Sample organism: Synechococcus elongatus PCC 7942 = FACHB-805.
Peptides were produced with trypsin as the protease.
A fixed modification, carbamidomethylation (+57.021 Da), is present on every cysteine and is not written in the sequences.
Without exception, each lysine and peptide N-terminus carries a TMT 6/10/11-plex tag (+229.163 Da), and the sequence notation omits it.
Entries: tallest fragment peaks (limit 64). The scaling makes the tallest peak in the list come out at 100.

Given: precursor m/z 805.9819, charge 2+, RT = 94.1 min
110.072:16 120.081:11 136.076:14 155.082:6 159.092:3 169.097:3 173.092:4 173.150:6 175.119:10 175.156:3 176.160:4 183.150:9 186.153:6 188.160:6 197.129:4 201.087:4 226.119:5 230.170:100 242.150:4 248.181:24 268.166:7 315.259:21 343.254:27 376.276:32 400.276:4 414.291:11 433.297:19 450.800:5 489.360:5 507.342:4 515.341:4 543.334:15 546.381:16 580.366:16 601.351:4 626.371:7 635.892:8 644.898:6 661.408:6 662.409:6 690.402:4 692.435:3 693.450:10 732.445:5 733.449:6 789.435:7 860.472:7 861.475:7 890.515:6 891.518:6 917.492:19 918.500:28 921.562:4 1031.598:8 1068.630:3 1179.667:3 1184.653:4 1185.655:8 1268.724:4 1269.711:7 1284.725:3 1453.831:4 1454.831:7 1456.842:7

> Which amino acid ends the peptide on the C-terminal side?
The residue is lysine (K).

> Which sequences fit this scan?
IAEFDILFGK
Certainty: 0.99

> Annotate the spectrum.
230.170	intact tag
376.276	y1
343.254	b1
315.259	a1
433.297	y2
580.366	y3
543.334	b3
120.081	immonium F
414.291	b2
693.450	y4
1031.598	b7
662.409	a4
921.562	y6
690.402	b4
515.341	a3
1068.630	y7
1179.667	y8-H2O
Probably mixed in: IGPEYAGPLGVLQSAADGLK (3+, m/z 805.46): b2 400.276, y2 489.360, y3 546.381, b4 626.371, y4 661.408, y5 732.445, b5 789.435, b6 860.472, y7 890.515, b7 917.492, b10 1184.653